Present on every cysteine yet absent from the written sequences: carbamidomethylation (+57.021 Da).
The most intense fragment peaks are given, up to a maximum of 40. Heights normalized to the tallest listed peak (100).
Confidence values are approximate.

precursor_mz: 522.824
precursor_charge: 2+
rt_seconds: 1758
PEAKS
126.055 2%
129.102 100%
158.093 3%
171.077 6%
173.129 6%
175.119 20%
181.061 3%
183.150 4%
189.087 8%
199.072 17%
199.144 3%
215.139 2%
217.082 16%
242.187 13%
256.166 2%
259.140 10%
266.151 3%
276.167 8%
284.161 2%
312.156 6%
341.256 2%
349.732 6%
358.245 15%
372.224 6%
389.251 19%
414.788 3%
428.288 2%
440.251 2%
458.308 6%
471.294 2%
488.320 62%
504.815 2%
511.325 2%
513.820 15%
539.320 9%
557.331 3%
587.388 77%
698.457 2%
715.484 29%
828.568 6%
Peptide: ESLKVVLTR
ID confidence: confident, 99%
Next best: none
Calculated mass: 1043.6339 Da
Measured neutral mass: 1043.633 Da
Order not fixed by the main ion series: none
Ions assigned: [(587.388, "y5+"), (488.320, "y4+"), (715.484, "y6+"), (175.119, "y1+"), (389.251, "y3+"), (199.072, "b2-H2O+"), (217.082, "b2+"), (358.245, "y6++"), (513.820, "precursor-H2O++"), (242.187, "int. LK"), (259.140, "y2-NH3+"), (539.320, "b5-H2O+"), (189.087, "a2+"), (276.167, "y2+"), (312.156, "b3-H2O+"), (372.224, "y3-NH3+"), (828.568, "y7+"), (458.308, "y8++"), (349.732, "y6-NH3++"), (158.093, "y1-NH3+"), (199.144, "int. VV"), (557.331, "b5+"), (414.788, "y7++"), (440.251, "b4-H2O+"), (428.288, "int. SLKV"), (698.457, "y6-NH3+"), (471.294, "y4-NH3+"), (215.139, "int. LT"), (341.256, "int. LKV")]

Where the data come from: Sample details: run type: standard. The spectra were recorded with HCD fragmentation. Source: synthetic peptides.